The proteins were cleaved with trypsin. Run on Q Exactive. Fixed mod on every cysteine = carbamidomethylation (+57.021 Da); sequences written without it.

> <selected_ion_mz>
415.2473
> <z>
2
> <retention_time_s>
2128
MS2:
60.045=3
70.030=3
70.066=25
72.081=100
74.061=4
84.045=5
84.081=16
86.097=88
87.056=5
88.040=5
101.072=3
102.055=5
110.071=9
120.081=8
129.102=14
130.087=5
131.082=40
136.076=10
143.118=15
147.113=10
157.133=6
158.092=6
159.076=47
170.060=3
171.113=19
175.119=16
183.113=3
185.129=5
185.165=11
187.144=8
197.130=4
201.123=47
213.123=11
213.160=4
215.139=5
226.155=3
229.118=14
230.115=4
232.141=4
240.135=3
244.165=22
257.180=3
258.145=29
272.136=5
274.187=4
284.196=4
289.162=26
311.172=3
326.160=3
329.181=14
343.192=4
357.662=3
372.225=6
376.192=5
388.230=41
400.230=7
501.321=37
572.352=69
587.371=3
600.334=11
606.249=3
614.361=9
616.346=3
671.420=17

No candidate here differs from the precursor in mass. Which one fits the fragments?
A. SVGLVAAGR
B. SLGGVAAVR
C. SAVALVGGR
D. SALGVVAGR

C, namely SAVALVGGR.

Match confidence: secure
Annotation: 175.119: y1, 232.141: y2, 289.162: y3, 388.230: y4, 572.352: y6, 671.420: y7, 159.076: b2, 258.145: b3, 329.181: b4, 158.092: y1-NH3, 272.136: y3-NH3, 240.135: b3-H2O, 311.172: b4-H2O, 60.045: a1, 131.082: a2, 143.118: internal AV-CO, 157.133: internal AL-CO, 171.113: internal AV, 185.129: internal AL, 185.165: internal LV-CO, 213.160: internal LV, 284.196: internal VAL, 72.081: imm V, 86.097: imm L/I